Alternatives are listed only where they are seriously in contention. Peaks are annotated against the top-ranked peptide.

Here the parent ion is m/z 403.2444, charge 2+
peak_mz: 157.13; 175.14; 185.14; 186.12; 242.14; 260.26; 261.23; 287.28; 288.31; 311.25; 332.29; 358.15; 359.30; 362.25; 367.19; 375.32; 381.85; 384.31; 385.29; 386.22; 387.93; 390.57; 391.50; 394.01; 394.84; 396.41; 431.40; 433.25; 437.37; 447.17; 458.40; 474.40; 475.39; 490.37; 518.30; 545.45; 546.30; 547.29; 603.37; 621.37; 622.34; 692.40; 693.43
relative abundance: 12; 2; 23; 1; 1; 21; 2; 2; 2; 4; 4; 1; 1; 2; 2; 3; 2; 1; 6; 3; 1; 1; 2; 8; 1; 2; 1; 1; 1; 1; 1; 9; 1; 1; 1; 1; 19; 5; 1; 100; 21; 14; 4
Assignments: y5 (621.37); b2 (185.14); y2 (260.26); y5 13C (622.34); b5 (546.30); y6 (692.40); a2 (157.13); y4 (474.40); b5 13C (547.29); y5^2 (311.25); b3 (332.29); y6 13C (693.43); y3 (375.32); y4 13C (475.39)
Best candidate: IAFVDLK
Confidence in the match: 99%
Modifications: none
Monoisotopic mass: 804.4745 Da
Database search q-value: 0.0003

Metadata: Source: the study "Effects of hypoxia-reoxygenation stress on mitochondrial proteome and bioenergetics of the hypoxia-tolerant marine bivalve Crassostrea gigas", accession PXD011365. Sample species: Magallana gigas. Sample conditions: material: gill mitochondria; extract: phosphoprotein-enriched mitochondrial proteins. Proteolysis was carried out with trypsin. Expect fragment mass errors of up to 0.5 m/z.